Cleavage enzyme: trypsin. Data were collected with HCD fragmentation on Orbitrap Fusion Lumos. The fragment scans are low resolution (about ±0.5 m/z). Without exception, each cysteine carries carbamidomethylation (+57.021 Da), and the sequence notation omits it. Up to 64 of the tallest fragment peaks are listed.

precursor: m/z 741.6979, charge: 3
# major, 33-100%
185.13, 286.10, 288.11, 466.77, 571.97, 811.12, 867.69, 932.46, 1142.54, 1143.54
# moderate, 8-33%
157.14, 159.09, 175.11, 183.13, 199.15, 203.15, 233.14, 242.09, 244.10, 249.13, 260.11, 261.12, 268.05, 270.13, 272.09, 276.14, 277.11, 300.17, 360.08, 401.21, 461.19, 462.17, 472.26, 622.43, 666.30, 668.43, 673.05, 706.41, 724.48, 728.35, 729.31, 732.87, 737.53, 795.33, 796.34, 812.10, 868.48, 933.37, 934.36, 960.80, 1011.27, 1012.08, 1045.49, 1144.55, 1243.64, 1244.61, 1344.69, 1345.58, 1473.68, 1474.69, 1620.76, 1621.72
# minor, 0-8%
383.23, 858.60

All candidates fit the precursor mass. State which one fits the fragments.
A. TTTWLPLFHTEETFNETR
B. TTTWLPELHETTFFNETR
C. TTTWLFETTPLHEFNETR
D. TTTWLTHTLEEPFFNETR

Option C. Compare the matched b and y ions: 11 for A, 11 for B, 22 for C and 10 for D.

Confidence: 0.99
Matched peaks: 811.12 y13++; 1142.54 y9+; 1143.54 y9+ isotope; 867.69 y14++; 571.97 y9++; 286.10 b3-H2O+; 932.46 y7+; 466.77 y7++; 185.13 b2-H2O+; 795.33 y6+; 276.14 y2+; 159.09 Imm-W; 175.11 y1+; 960.80 y15++; 737.53 y12++; 260.11 y4++; 673.05 y11++; 1011.27 y16++; 203.15 b2+ or y3++; 933.37 y7+ isotope; 666.30 y5+; 472.26 b4-H2O+; 1243.64 y10+; 157.14 y1-H2O+; 796.34 y6+ isotope; 1045.49 y8+; 622.43 y10++; 1344.69 y11+; 1244.61 y10+ isotope; 1473.68 y12+; 728.35 y12-H2O++; 1474.69 y12+ isotope; 1621.72 y13+ isotope; 1620.76 y13+; 858.60 y14-H2O++